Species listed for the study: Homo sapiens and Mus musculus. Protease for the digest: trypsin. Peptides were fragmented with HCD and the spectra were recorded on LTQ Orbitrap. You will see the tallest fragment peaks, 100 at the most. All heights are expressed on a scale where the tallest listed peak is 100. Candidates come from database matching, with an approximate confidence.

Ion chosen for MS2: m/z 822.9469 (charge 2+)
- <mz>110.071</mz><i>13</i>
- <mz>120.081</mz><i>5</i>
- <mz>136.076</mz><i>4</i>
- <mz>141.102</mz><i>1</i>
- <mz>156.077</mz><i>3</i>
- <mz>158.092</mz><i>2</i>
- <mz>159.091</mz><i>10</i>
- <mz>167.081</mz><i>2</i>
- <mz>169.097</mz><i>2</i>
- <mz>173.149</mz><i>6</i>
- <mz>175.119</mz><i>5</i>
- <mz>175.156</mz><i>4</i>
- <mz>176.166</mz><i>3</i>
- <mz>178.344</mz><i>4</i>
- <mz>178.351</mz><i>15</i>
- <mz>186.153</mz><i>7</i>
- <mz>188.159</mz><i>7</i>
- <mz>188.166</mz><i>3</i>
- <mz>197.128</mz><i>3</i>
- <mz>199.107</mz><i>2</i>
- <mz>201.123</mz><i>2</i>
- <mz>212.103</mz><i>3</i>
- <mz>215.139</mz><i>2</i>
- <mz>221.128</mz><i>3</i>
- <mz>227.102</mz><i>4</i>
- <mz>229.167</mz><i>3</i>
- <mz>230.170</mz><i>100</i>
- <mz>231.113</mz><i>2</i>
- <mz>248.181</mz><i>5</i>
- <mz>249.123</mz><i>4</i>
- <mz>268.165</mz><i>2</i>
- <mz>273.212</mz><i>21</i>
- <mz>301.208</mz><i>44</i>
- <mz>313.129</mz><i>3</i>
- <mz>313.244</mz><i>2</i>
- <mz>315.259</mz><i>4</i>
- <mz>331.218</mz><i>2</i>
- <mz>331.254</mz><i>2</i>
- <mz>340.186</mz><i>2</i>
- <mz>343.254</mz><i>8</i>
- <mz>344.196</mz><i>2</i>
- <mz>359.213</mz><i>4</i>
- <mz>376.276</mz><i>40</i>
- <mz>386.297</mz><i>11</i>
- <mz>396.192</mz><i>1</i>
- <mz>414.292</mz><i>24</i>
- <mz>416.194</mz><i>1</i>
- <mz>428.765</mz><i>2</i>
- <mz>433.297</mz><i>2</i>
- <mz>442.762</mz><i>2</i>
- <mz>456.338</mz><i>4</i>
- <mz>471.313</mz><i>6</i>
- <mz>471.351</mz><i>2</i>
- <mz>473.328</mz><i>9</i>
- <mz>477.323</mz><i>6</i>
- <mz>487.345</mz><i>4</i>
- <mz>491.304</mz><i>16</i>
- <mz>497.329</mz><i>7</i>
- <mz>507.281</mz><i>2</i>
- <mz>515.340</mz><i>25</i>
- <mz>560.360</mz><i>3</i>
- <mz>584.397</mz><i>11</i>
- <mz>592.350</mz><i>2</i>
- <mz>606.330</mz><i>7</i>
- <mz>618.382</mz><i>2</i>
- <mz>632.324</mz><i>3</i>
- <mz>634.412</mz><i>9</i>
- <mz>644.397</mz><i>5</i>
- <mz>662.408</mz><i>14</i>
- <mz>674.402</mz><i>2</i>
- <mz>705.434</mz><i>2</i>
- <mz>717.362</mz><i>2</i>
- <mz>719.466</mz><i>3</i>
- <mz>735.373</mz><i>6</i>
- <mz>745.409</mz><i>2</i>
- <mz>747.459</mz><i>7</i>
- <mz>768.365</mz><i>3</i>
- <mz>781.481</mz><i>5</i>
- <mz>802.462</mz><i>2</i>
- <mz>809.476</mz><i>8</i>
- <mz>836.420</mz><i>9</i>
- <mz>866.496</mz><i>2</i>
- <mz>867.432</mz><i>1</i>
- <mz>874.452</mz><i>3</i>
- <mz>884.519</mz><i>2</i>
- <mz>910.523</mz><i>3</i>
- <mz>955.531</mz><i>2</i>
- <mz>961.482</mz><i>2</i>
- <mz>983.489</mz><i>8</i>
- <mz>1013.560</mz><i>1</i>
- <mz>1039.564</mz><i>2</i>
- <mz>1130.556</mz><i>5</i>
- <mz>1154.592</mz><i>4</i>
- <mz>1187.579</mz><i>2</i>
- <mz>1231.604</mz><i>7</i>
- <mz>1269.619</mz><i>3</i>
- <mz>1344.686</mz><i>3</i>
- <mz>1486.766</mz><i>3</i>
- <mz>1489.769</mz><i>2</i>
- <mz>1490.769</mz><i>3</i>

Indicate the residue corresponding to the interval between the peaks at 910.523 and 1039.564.
The match is glutamate (E): gap 129.041, residue mass 129.043.

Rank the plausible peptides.
[TMT6plex]-AITFFTEDDK[TMT6plex] 99%

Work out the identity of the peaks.
120.08 [immonium F]; 197.13 [internal IT-H2O]; 215.14 [internal IT]; 221.13 [internal TF-CO]; 230.17 [tag ion]; 231.11 [internal TF-H2O]; 249.12 [internal TF]; 273.21 [a1]; 301.21 [b1]; 376.28 [y1]; 386.30 [a2]; 396.19 [internal TFF]; 414.29 [b2]; 487.35 [a3]; 491.30 [y2]; 497.33 [b3-H2O]; 515.34 [b3]; 606.33 [y3]; 634.41 [a4]; 644.40 [b4-H2O]; 662.41 [b4]; 717.36 [y4-H2O]; 735.37 [y4]; 781.48 [a5]; 809.48 [b5]; 836.42 [y5]; 910.52 [b6]; 983.49 [y6]; 1039.56 [b7]; 1130.56 [y7]; 1154.59 [b8]; 1231.60 [y8]; 1269.62 [b9]; 1344.69 [y9]

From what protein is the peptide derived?
Probable ATP-dependent RNA helicase DDX52 (DDX52, Q9Y2R4, Homo sapiens), residues 512 to 521.

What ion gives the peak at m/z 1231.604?
The peak at m/z 1231.604 is the ion y8, which here means the last 8 residues (TFFTEDDK), charge 1+.

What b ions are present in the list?
b1, b2, b3, b4, b5, b6, b7, b8 and b9.

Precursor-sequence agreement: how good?
Error -1.2 ppm vs. calculated m/z 822.9479.